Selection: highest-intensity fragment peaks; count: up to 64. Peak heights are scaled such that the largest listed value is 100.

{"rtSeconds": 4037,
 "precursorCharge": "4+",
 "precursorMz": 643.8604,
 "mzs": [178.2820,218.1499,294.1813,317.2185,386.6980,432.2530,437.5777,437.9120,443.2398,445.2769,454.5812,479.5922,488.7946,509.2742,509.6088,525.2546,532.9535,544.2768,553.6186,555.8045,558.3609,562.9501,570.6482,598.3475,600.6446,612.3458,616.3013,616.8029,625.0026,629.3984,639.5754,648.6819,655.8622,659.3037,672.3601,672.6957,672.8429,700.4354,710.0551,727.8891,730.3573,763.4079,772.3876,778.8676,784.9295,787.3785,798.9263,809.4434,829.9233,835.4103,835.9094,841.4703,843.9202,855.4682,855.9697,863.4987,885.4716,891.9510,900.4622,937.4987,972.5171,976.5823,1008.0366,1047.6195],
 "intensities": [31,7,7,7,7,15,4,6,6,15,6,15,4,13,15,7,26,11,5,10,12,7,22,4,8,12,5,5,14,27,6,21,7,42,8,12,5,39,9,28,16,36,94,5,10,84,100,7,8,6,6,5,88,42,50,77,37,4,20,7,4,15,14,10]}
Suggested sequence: RAAREEGILGGISSGAAIYAALQVAK (almost certain, 99%)
PTMs: none | Mass error: -0.3 ppm | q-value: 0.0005 | Protein's organism: Bacillus subtilis | Residues the ladder does not order: R1-G11, S14-G15
Assignments: 218.1499 (y_2); 317.2185 (y_3); 432.2530 (y_8++); 437.5777 (b_13+++); 437.9120 (b_13+++ 13C); 445.2769 (y_4); 488.7946 (y_9++); 509.2742 (b_16+++); 509.6088 (b_16+++ 13C); 532.9535 (b_17+++); 555.8045 (b_11++); 558.3609 (y_5); 570.6482 (b_18+++); 612.3458 (b_12++); 625.0026 (b_19+++); 629.3984 (y_6); 648.6819 (b_20+++); 655.8622 (b_13++); 672.3601 (b_21+++); 672.6957 (b_21+++ 13C); 700.4354 (y_7); 710.0551 (b_22+++); 727.8891 (b_15++); 763.4079 (b_16++); 798.9263 (b_17++); 809.4434 (b_25+++); 855.4682 (b_18++); 855.9697 (b_18++ 13C); 863.4987 (y_8); 972.5171 (b_20++); 976.5823 (y_9); 1008.0366 (b_21++); 1047.6195 (y_10)

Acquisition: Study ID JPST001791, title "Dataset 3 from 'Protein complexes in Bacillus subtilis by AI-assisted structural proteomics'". Organism of origin: Bacillus subtilis subsp. subtilis str. 168. Cells crosslinked in suspension with DSSO, lysed; soluble proteome fractionated by protein SEC into pools; tryptic digestion; crosslinked peptides enriched by SCX and separated by peptide SEC; Orbitrap Fusion Lumos or Q Exactive HF LC-MS/MS. Conditions of this sample: strain: 168; material: cells, soluble proteome; treatment: in-cell crosslinking with DSSO; extract: crosslinked peptides enriched by cation exchange and size exclusion chromatography. The digest was prepared with trypsin. What were the spectra measured on? Orbitrap Fusion Lumos.